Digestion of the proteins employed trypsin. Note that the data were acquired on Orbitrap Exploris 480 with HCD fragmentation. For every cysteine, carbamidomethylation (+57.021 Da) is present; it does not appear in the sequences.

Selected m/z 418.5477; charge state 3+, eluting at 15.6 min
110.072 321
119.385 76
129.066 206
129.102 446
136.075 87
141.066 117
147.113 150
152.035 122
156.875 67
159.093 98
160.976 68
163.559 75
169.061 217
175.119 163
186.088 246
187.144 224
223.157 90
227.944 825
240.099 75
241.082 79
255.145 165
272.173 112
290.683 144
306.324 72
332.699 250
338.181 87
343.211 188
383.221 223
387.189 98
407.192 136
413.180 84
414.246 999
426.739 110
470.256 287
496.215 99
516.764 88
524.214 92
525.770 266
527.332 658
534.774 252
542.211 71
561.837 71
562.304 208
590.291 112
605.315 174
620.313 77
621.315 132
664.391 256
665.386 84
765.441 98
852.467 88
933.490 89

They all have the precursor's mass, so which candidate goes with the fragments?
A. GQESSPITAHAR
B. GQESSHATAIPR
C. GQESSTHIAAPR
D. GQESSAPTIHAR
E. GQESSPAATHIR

Best fit: C
Matching b and y ions: 8 for A, 9 for B, 14 for C, 8 for D and 8 for E.

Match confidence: almost certain
Fragment assignments: 110.072 = imm. H; 169.061 = b(2)-NH3; 175.119 = y(1); 186.088 = b(2); 255.145 = y(2)-NH3; 272.173 = y(2); 332.699 = y(6)^2; 343.211 = y(3); 383.221 = y(7)^2; 413.180 = int. SSTH; 414.246 = y(4); 426.739 = y(8)^2; 470.256 = y(9)^2; 525.770 = y(10)-H2O^2; 527.332 = y(5); 534.774 = y(10)^2; 590.291 = y(11)-NH3^2; 664.391 = y(6); 765.441 = y(7); 852.467 = y(8)